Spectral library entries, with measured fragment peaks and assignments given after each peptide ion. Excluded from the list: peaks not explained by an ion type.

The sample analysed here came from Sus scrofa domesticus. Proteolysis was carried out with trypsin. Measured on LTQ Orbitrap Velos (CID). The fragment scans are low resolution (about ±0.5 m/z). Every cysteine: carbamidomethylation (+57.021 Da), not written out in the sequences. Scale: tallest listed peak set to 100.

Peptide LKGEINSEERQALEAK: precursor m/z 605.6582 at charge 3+
<218.1, 5> = y2
<242.2, 3> = b2
<472.9, 5> = y8²⁺
<568.2, 14> = y15³⁺
<580.9, 3> = y10²⁺
<638.1, 5> = y11²⁺
<694.6, 8> = y12²⁺
<759.1, 6> = y13²⁺
<787.7, 100> = y14²⁺
<799.7, 15> = b14²⁺
P(correct): 0.99

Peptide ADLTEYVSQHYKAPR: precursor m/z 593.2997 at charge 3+
<300.3, 3> = b3
<343.2, 5> = y3
<401.2, 6> = b4
<471.4, 2> = y4
<493.7, 38> = y8²⁺ or y12³⁺
<525.5, 15> = y13-H2O³⁺
<530.3, 3> = b5
<531.6, 30> = y13³⁺
<543.5, 38> = y9²⁺
<625.1, 88> = y10²⁺
<634.5, 3> = y5
<680.7, 9> = y11-H2O²⁺ or y11-NH3²⁺
<689.6, 91> = y11²⁺
<740.2, 100> = y12²⁺
<796.7, 24> = y13²⁺
<986.6, 3> = y8
P(correct): 0.99

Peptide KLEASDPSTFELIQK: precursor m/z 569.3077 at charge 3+
<388.4, 12> = y3
<439.7, 27> = y7²⁺
<442.3, 12> = b4
<501.3, 32> = y4
<502.3, 14> = y4 iso1
<531.8, 20> = y9²⁺
<589.3, 13> = y10²⁺
<626.3, 12> = b6-H2O
<630.4, 36> = y5
<631.5, 17> = y5 iso1
<644.3, 100> = b6
<645.4, 17> = b6 iso1
<716.6, 36> = b13²⁺
<777.4, 48> = y6
<778.6, 14> = y6 iso1
<780.4, 17> = b14²⁺ or y14-H2O²⁺
<929.5, 30> = b9
P(correct): 0.99

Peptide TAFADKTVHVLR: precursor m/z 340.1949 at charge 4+
<120.1, 3> = imm. F
<173.1, 4> = b2
<262.7, 2> = y4²⁺
<396.1, 100> = y10³⁺
<419.8, 54> = y11³⁺
<426.9, 3> = y7²⁺
<484.5, 5> = y8²⁺
<519.9, 14> = y9²⁺
P(correct): 0.99

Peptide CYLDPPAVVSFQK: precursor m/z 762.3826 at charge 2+
<257.2, 2> = y2-H2O
<296.1, 20> = a2
<324.2, 21> = b2
<420.2, 3> = b3-NH3
<437.2, 25> = b3
<438.2, 4> = b3 iso1
<509.3, 10> = y4
<534.2, 4> = b4-H2O
<552.2, 42> = b4
<553.3, 6> = b4 iso1
<608.4, 8> = y5
<707.6, 3> = y6
<817.4, 2> = b7
<875.5, 6> = y8
<876.5, 2> = y8 iso1
<916.6, 3> = b8
<917.4, 2> = b8 iso1
<972.6, 100> = y9
<973.5, 54> = y9 iso1
<1015.6, 7> = b9
<1016.5, 3> = b9 iso1
<1087.7, 16> = y10
<1200.6, 8> = y11
P(correct): 0.99